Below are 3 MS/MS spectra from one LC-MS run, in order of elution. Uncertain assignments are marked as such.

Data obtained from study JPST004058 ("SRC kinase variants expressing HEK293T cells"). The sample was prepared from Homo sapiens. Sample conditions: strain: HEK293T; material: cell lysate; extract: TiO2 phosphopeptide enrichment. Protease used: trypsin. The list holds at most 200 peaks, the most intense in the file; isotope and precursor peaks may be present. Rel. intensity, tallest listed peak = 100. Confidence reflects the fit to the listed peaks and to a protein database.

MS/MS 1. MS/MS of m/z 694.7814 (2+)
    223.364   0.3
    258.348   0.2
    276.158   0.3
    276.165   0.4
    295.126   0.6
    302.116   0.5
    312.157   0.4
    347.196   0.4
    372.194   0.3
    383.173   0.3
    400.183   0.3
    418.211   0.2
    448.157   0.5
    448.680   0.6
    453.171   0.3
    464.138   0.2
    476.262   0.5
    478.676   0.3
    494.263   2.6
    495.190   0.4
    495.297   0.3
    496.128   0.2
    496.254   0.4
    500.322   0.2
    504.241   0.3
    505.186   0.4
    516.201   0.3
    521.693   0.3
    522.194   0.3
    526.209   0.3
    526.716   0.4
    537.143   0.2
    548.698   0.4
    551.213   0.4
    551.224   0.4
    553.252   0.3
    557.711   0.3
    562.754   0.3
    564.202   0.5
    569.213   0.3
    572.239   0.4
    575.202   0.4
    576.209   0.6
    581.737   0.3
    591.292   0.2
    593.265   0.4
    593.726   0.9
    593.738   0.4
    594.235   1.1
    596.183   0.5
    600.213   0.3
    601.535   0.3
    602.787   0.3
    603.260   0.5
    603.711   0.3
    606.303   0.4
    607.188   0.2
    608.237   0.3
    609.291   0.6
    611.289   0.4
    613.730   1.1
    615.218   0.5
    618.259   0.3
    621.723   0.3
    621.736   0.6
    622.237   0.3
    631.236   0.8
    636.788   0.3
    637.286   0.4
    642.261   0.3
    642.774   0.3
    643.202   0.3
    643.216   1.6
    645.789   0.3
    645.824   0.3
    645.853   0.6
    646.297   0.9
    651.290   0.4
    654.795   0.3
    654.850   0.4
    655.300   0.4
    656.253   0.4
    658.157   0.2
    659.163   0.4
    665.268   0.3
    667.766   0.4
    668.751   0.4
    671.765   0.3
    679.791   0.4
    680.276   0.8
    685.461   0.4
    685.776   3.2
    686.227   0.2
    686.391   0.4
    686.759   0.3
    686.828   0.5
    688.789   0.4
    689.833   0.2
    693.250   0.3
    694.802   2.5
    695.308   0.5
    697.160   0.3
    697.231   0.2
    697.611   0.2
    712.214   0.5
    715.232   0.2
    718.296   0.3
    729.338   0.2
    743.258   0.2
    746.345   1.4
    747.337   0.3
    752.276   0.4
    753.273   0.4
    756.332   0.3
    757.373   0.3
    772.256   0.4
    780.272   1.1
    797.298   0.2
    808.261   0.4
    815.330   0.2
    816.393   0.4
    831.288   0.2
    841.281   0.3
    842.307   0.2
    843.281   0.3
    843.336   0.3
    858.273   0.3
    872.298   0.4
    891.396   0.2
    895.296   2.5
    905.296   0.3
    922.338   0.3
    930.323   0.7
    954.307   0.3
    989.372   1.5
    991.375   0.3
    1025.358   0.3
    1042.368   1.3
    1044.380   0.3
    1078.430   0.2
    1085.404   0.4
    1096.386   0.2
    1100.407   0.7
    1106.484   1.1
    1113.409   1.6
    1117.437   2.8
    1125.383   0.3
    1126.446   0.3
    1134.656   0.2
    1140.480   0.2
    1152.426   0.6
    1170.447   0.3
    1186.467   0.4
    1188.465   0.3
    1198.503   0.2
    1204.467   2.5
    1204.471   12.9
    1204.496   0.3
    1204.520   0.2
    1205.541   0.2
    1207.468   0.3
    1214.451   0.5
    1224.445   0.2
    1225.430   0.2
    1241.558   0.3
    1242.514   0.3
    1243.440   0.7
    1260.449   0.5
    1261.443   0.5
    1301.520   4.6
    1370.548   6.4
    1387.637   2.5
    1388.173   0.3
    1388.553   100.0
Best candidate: SPSQY[Phospho]HDFAEK
P(correct): 99%
Molecular formula: C58H82N15O23P
Mass error: +2.7 ppm
Source protein: Transcription factor 20 (TCF20, Q9UGU0)
Peak identities:
276.158,y2
347.196,y3
494.263,y4
609.291,y5
746.345,y6
989.372,y7
495.190,y7++
1117.437,y8
1204.467,y9
1301.520,y10
400.183,b4
643.216,b5
780.272,b6
895.296,b7
448.157,b7++
1042.368,b8
521.693,b8++
1113.409,b9
621.723,b10++
1100.407,y8-NH3
1186.467,y9-H2O
593.738,y9-H2O++
642.261,y10-H2O++
1096.386,b9-NH3
548.698,b9-NH3++
1224.445,b10-H2O
1225.430,b10-NH3
615.218,a5
752.276,a6
1085.404,a9
645.789,precursor-H3PO4++
685.776,precursor-H2O++
1388.553,precursor
522.194,b8++ isotope
753.273,a6 isotope

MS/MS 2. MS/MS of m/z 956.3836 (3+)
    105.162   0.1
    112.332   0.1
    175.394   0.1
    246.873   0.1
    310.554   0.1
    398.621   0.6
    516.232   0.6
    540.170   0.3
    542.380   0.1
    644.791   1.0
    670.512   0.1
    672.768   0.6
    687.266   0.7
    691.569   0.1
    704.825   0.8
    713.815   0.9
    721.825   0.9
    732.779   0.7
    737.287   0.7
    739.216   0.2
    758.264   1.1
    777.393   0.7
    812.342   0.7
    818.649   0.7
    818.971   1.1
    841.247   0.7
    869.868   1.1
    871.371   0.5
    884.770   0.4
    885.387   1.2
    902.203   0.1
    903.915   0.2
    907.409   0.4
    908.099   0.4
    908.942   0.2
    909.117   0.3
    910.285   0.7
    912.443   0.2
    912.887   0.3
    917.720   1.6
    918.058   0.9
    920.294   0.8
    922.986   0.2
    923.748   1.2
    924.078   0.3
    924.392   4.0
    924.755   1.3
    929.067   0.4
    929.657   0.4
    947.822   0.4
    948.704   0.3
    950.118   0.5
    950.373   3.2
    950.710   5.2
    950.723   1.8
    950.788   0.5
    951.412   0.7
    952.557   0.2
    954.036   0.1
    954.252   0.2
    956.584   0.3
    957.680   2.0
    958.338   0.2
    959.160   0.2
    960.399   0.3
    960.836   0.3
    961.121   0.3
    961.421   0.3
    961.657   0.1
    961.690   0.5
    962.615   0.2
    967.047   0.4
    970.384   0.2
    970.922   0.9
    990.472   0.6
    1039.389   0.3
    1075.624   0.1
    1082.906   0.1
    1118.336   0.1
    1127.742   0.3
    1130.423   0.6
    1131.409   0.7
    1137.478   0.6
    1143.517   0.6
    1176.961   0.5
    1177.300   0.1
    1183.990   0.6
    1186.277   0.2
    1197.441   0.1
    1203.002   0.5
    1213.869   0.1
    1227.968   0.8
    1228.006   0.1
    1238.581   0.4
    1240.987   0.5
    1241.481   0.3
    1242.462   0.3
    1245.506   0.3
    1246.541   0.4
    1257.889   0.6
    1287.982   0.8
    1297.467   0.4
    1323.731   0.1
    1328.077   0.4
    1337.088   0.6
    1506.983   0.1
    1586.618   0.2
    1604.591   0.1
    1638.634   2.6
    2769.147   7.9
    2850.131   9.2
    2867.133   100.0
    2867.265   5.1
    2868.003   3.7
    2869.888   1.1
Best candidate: EEKES[Phospho]EDKPEIEDVGS[Phospho]DEEEEKK
P(correct): 60%
Peak identities:
1130.423,y9
672.768,y11++
737.287,y12++
1586.618,y13
970.922,y16++
1240.987,y20++
516.232,b4
1638.634,b13
1246.541,y11-H3PO4
910.285,b7-NH3
1287.982,b21-H2O++
950.373,precursor-H2O+++
950.723,precursor-NH3+++
2867.133,precursor
950.710,precursor-H2O+++ isotope
1241.481,y20++ isotope

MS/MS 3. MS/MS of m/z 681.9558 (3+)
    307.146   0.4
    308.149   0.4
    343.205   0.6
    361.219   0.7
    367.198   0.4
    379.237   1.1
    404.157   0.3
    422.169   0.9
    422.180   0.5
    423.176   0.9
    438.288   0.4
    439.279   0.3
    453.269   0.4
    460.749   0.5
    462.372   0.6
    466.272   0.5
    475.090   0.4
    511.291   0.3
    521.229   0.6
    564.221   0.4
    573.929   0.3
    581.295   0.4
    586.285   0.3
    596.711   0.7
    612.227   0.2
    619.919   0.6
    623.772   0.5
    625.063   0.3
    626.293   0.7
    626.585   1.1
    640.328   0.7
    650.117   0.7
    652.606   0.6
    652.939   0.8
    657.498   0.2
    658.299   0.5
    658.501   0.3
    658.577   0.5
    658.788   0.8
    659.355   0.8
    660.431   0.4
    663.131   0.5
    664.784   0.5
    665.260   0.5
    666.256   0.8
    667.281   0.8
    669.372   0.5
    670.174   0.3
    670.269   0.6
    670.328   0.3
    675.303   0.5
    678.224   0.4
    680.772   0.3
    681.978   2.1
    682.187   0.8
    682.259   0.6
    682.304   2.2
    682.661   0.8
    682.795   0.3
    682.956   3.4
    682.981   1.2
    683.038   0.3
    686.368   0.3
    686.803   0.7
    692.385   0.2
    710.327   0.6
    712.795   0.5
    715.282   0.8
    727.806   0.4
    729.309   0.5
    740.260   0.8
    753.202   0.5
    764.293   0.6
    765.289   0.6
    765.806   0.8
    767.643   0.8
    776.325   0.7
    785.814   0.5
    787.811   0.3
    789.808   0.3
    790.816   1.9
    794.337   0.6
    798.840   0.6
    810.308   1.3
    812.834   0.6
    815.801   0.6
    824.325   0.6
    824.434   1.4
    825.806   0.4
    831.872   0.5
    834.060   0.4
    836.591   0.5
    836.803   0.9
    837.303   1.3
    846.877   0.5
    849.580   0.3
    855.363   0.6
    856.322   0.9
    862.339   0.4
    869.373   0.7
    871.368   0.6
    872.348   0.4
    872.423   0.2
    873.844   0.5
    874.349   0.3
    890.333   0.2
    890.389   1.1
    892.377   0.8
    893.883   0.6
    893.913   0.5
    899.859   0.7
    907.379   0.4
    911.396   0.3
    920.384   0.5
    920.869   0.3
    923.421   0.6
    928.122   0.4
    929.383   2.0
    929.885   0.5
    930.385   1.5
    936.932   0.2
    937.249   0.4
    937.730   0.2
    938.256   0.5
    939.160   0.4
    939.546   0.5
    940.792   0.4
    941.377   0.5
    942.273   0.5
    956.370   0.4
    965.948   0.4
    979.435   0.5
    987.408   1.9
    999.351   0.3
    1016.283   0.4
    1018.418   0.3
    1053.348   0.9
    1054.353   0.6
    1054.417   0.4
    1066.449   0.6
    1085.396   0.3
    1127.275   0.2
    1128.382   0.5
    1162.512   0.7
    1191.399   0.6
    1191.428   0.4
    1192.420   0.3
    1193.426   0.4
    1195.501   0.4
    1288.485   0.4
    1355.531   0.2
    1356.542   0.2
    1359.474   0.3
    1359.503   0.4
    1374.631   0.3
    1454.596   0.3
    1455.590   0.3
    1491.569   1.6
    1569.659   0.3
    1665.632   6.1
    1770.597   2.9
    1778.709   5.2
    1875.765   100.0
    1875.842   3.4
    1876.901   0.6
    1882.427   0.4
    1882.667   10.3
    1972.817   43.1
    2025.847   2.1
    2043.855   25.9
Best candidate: APPLSSSTIHY[Phospho]EC[Carbamidomethyl]VDC[Carbamidomethyl]K
P(correct): 85%
Molecular formula: C83H131N22O32PS2
Mass error: -1.1 ppm
Source protein: Zinc finger protein 574 (ZNF574, Q6ZN55)
Peak identities:
307.146,y2
422.169,y3
810.308,y6
1053.348,y7
1491.569,y11
789.808,y12++
1665.632,y13
1778.709,y14
1875.765,y15
1972.817,y16
379.237,b4
466.272,b5
640.328,b7
869.373,b15++
404.157,y3-H2O
929.383,y15-H2O++
361.219,b4-H2O
2043.855,precursor
929.885,y15-H2O++ isotope
1054.353,y7 isotope